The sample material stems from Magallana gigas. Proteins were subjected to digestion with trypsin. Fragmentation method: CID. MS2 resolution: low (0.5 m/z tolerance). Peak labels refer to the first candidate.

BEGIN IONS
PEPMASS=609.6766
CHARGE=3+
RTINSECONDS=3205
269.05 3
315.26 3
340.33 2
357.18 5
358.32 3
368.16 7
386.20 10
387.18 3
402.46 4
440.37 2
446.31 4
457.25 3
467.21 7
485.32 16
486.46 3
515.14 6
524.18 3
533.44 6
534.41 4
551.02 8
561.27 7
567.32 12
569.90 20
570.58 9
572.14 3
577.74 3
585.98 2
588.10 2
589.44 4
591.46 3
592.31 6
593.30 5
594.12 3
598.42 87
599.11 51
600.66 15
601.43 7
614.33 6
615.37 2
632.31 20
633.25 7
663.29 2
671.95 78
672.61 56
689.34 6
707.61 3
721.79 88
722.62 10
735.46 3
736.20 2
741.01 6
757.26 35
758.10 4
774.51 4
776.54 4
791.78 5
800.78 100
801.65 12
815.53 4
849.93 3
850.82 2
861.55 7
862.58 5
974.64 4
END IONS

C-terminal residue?
Lysine, written K.

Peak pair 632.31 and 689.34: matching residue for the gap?
Spacing 57.03 -> glycine (G), residue mass 57.02.

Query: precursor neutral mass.
Using (m/z − 1.00728) × 3, the mass is 1826.008 Da.

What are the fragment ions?
315.26 is b(4); 368.16 is b(5)-H2O; 386.20 is b(5); 387.18 is b(5) isotope; 467.21 is b(6)-H2O; 485.32 is b(6); 486.46 is b(6) isotope; 551.02 is b(12)^2; 567.32 is y(17)^3; 569.90 is y(11)^2; 598.42 is y(12)^2; 632.31 is b(7); 633.25 is b(7) isotope; 671.95 is y(13)^2; 689.34 is b(8); 721.79 is y(14)^2; 757.26 is y(15)^2; 800.78 is y(16)^2; 849.93 is y(17)^2

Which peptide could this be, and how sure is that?
AGVSAVFGPGTRIPDAAIK [99%]

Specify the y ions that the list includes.
y11, y12, y13, y14, y15, y16 and y17.

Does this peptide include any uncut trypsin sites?
Missed cleavages: 1; C-terminal to R12.